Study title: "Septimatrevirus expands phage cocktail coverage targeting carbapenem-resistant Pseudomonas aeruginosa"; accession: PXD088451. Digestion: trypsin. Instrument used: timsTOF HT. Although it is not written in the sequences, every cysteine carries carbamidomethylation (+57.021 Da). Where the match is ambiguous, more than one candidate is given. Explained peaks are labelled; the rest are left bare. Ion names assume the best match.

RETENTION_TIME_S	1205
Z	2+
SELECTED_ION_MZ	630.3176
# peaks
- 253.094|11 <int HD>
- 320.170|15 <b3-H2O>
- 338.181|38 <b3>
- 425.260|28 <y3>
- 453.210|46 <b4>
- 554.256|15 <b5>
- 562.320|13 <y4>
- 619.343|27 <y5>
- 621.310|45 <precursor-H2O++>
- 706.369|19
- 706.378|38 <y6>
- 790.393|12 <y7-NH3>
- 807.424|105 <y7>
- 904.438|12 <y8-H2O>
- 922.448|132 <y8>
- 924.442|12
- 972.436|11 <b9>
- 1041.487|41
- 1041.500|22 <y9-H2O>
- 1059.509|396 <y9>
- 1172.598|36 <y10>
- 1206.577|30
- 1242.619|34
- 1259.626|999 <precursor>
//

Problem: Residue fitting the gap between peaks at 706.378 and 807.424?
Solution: The match is threonine (T): gap 101.046, residue mass 101.048.

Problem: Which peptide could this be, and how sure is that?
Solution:
* SLHDTSGHHLR (prob. 99%)

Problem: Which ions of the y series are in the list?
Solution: y3, y4, y5, y6, y7, y8, y9 and y10.

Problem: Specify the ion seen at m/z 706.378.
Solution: Identity of m/z 706.378: y6 - the last 6 residues (SGHHLR), charge 1+.